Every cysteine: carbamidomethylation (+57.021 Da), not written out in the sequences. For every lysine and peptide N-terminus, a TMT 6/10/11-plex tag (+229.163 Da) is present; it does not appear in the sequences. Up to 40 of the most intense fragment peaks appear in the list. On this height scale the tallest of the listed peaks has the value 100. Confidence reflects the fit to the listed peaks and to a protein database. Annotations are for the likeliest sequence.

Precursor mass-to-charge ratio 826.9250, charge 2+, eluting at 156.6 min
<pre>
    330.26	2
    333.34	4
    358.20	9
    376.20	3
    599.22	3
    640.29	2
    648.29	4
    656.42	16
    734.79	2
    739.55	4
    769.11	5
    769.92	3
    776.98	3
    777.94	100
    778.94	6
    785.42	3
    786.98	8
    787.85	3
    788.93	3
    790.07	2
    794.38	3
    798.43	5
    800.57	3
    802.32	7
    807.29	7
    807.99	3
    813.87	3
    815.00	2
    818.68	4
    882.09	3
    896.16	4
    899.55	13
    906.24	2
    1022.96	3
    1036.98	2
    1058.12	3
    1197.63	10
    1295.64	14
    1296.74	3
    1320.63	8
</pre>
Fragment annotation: {"a1": 330.26, "y3": 333.34, "b1": 358.20, "y11++": 648.29, "y6": 656.42, "prec-H3PO4++": 777.94, "b6-H3PO4": 899.55, "y11-H3PO4": 1197.63, "y11": 1295.64, "y11 iso1": 1296.74, "b9": 1320.63}
Rank 1: QPPMFS[+79.9663]PLISAR [probable]
Explained intensity: 64% | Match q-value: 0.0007 | Protein: Intersectin-2 (Itsn2, Q9Z0R6) | Location: 105-116 | Precursor neutral mass: 1651.835 Da

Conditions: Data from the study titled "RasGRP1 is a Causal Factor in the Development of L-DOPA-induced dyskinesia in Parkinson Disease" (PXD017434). Organism(s): Mus musculus. Sample conditions: material: striatum; treatment: L-DOPA; extract: phosphopeptide enrichment (Fe-NTA). Proteolysis was carried out with trypsin. The mass spectrometer used was Orbitrap Fusion, with CID as the fragmentation method. Fragment tolerance: 0.5 m/z.